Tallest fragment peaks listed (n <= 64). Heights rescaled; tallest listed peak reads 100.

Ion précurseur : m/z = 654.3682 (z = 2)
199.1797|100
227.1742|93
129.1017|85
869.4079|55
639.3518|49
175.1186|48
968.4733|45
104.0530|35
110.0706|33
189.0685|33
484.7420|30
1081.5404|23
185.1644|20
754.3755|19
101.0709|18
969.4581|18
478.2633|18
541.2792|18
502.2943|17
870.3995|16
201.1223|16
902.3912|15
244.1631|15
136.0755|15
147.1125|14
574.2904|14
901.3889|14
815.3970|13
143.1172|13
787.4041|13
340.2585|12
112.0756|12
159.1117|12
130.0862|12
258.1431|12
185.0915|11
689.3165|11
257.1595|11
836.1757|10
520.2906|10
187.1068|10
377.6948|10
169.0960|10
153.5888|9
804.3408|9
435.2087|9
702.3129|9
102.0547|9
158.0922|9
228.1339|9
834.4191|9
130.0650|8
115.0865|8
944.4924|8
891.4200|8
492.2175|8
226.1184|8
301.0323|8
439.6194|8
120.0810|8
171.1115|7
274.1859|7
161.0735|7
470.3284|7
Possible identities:
1. LLIVDDHEVVR, 65%
2. LLLVDDHEVVR, 30%
I/L variants: identical fragment masses.
Observed mass: 1306.722 Da
Peak labels for the first candidate: 199.18 (a2+), 227.17 (b2+), 869.41 (y7+), 639.35 (y5+), 175.12 (y1+), 968.47 (y8+), 110.07 (H immonium), 484.74 (y8++), 1081.54 (y9+), 754.38 (y6+), 541.28 (y9++), 502.29 (y4+), 340.26 (b3+), 257.16 (y2-NH3+), 377.69 (y6++), 435.21 (y7++), 102.05 (E immonium), 158.09 (y1-NH3+), 274.19 (y2+)

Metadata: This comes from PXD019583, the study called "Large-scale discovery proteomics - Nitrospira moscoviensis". The specimen is from Nitrospira moscoviensis. Digestion of the proteins employed trypsin. The experiment used Q Exactive as its mass spectrometer.